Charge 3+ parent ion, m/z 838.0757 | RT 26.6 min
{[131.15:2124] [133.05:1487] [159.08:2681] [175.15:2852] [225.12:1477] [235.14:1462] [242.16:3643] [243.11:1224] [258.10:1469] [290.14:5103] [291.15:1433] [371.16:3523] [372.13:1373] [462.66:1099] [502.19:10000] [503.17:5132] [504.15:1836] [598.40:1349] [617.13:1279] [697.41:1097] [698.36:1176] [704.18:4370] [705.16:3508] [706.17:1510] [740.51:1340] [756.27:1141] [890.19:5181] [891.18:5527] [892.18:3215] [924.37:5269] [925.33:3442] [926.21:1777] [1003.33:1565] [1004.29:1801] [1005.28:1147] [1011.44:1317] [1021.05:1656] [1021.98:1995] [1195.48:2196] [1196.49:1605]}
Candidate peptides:
1. SINGC[Carbamidomethyl]PC[Carbamidomethyl]ASPIC[Carbamidomethyl]PSSPAGQVLALR, good, 90%
Mass error: +0.8 ppm
Bond coverage: 6 of 23
Source protein: Heat shock protein 26 (Hsp26, P02517)
Position in protein: 44-67
Species: Drosophila melanogaster
Observed mass: 2511.205 Da
Stretches of unproven order: S1-C12, P13-S14, P16-A17, G18-V20, L21-L23
Explained peaks:
y1 175.15
y9++ 462.66
y12++ 598.40
y7 756.27
y9 924.37
y9 iso1 925.33
y10 1011.44
b20++ 1021.05
y12 1195.48
y12 iso1 1196.49

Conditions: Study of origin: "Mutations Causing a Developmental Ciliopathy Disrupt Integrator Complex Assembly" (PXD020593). The study covers Drosophila melanogaster and Homo sapiens. Conditions of this sample: strain: S2. Proteins were cut into peptides with trypsin. Tandem mass spectra were obtained on Orbitrap Fusion. The fragment scans are low resolution (about ±0.5 m/z).